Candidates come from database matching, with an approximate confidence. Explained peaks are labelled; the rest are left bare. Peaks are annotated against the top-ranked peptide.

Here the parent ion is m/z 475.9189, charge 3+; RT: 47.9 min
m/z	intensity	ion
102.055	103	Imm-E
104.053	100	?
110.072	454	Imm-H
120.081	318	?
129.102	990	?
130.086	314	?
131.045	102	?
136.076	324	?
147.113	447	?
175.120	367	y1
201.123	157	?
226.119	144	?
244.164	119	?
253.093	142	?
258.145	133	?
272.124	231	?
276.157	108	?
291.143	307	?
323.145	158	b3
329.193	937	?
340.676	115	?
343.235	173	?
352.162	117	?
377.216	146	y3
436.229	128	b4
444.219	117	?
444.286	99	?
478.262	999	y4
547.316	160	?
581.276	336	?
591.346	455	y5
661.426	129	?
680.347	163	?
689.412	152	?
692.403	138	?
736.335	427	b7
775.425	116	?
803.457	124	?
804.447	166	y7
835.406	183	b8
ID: NAHLEGNVITTTR
Assignment confidence: 0.99
Formula: C59H100N20O21
Calculated mass: 1424.7372 Da
Mass error: -1.6 ppm
Matched intensity: 34%
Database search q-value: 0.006
Protein: 3'(2'),5'-bisphosphate nucleotidase 1 (DPMN_095402, A0A9D4L9D6)
Residues: 186-198
Neutral mass: 1424.735 Da

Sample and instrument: The material is from Dreissena rostriformis bugensis. The sample: material: digestive gland. Peptides were produced with trypsin as the protease. The instrument was Q Exactive HF-X.